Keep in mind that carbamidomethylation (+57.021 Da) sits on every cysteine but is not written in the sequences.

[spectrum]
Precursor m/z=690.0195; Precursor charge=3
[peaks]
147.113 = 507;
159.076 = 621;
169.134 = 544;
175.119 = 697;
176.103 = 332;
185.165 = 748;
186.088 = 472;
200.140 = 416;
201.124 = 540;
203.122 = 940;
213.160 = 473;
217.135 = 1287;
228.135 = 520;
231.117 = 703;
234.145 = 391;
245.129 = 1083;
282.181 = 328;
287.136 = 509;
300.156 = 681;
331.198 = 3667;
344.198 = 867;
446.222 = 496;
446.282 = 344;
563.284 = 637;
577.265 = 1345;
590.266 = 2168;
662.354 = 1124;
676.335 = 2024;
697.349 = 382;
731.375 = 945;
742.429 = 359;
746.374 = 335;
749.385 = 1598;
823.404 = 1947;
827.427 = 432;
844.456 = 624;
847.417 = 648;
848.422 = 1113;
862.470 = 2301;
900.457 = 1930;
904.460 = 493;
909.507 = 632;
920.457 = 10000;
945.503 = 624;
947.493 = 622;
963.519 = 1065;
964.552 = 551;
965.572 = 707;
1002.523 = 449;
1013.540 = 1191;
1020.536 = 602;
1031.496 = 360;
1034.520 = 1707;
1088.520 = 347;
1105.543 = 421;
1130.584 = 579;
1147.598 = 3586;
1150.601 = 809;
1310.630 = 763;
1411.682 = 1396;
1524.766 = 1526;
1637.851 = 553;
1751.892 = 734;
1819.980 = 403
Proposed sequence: KFTGEVSLTGQPFVMDPSK
Reliability: high
Modifications: none | Calculated mass: 2067.0347 Da | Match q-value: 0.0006 | From protein: Elongation factor Ts (tsf, A0ABD0BS32) | Location: 222-240 | Protein's organism: Enterobacter cloacae | Measured neutral mass: 2067.037 Da
Assigned peaks:
y1 147.113
y2 234.145
y3 331.198
y4 446.222
y5 577.265
y6 676.335
y7 823.404
y8 920.457
y10 1105.543
b5 563.284
b6 662.354
b7 749.385
b8 862.470
b9 963.519
b10 1020.536
y9-NH3 1031.496
y10-NH3 1088.520
b7-H2O 731.375
b8-H2O 844.456
b9-H2O 945.503
b10-H2O 1002.523
b11-H2O 1130.584
p++ 1034.520
internal TG 159.076
internal GQ 186.088
internal SL 201.124
internal VM-CO 203.122
internal PF-CO 217.135
internal VM 231.117
internal PF 245.129
internal TGQ 287.136
internal PFV 344.198
internal PFVMD 590.266

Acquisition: Sample from Enterobacter cloacae. The sample: strain: ATCC 23355; material: cell lysate; extract: streptavidin enrichment of click-labelled proteins. Proteolysis: trypsin. Source instrument: Q Exactive Plus. The peak lists were processed by MaxQuant, which moves fragments of known charge to their 1+ m/z.